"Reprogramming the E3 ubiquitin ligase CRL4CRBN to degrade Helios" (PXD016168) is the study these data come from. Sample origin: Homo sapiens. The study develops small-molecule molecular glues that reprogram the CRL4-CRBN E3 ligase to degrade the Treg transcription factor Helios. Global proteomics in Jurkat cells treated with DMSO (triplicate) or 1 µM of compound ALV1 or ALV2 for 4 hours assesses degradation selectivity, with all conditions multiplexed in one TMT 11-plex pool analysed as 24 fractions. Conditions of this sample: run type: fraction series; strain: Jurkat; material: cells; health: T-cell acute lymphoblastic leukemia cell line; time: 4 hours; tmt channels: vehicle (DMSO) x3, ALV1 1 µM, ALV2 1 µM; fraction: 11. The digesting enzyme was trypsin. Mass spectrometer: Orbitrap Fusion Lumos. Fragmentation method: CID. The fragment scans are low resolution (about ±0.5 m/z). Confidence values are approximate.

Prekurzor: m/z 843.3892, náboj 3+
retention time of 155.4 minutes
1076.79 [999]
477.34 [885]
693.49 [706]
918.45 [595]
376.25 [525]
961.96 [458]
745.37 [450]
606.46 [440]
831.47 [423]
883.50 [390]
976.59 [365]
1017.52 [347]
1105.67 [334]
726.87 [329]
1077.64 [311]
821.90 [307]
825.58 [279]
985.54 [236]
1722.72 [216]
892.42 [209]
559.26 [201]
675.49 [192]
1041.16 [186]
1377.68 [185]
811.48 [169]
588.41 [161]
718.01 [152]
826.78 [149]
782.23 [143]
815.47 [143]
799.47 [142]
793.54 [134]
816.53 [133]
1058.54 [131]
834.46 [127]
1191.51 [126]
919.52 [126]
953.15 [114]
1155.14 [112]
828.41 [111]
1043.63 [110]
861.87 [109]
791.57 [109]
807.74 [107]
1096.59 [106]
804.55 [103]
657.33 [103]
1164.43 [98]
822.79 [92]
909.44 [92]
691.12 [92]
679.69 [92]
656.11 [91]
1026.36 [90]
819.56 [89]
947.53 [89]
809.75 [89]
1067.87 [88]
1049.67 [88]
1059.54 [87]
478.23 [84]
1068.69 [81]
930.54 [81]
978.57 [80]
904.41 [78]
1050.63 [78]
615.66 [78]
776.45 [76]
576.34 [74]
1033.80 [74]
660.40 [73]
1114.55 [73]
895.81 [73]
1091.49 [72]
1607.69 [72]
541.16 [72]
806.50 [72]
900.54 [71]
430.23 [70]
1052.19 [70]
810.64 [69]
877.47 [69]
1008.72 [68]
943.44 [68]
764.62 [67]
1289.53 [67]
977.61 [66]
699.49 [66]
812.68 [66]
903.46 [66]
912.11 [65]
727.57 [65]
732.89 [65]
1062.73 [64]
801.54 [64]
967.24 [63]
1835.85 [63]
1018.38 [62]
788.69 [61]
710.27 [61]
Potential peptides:
1. NSVEEWTTEDWTEDLSETK(tmt) (99%)
Mods: a TMT 6/10/11-plex tag on K19; Chemical formula: C106[13C]4H163N24[15N]O43; Theoretical neutral mass: 2527.1441 Da; Mass error: +0.7 ppm; Matched intensity: 63%; Cleavages seen: 15 of 18; From protein: Ubiquitin-associated protein 2 (UBAP2, Q5T6F2); Position in protein: 253-271; Stretches of unproven order: N1-S2, T12-E13
Interpreted peaks:
  376.25 y1
  477.34 y2
  606.46 y3
  693.49 y4
  806.50 y5
  576.34 y8++
  726.87 y10++
  791.57 y11++
  892.42 y13++
  985.54 y14++
  1114.55 y16++
  1164.43 y17++
  430.23 b4
  559.26 b5
  745.37 b6
  947.53 b8
  1191.51 b10
  1377.68 b11
  1607.69 b13
  804.55 b13++
  1722.72 b14
  861.87 b14++
  1835.85 b15
  918.45 b15++
  961.96 b16++
  1026.36 b17++
  1076.79 b18++
  588.41 y3-H2O
  675.49 y4-H2O
  903.46 y6-H2O
  660.40 y9-H2O++
  718.01 y10-H2O++
  883.50 y13-H2O++
  976.59 y14-H2O++
  1041.16 y15-H2O++
  1105.67 y16-H2O++
  1155.14 y17-H2O++
  828.41 b7-H2O
  909.44 b15-H2O++
  953.15 b16-H2O++
  1017.52 b17-H2O++
  478.23 y2 iso1